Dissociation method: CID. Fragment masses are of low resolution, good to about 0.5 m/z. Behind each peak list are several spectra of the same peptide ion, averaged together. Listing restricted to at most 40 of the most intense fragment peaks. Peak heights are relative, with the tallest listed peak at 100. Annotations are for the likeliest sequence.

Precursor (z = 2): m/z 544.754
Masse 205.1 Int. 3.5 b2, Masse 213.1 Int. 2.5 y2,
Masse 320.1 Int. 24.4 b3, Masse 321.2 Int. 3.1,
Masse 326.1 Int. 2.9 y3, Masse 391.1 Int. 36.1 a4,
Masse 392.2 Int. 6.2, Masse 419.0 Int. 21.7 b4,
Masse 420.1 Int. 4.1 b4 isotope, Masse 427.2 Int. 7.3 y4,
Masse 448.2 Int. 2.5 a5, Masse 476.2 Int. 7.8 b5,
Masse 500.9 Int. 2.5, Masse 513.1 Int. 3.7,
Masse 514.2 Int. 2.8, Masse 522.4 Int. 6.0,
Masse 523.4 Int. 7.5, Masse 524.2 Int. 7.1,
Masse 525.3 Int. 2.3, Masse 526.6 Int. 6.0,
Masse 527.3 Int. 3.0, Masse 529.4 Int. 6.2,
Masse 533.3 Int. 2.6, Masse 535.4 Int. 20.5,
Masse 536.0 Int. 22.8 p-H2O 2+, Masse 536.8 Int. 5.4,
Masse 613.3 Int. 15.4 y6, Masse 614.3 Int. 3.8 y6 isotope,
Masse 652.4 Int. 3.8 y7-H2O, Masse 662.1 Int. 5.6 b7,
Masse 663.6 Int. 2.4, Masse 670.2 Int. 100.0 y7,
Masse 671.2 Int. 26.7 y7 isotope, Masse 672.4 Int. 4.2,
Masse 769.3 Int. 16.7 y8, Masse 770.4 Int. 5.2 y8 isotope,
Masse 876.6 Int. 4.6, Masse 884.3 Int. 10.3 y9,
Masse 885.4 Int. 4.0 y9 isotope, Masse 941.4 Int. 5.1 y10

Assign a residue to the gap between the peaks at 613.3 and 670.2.
The difference is 56.9, which corresponds to glycine (G), residue mass 57.0.

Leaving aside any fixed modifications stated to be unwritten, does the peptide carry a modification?
Modifications to report: none.

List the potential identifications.
#1 FGDVGADTLGH	0.99

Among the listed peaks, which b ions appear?
b2, b3, b4, b5 and b7.

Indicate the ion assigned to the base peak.
The signal at m/z 670.2 is annotated y7: the last 7 residues (GADTLGH), charge 1+.

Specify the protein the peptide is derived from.
Phosphopentomutase (deoB, P0A6K6), residues 23 to 33.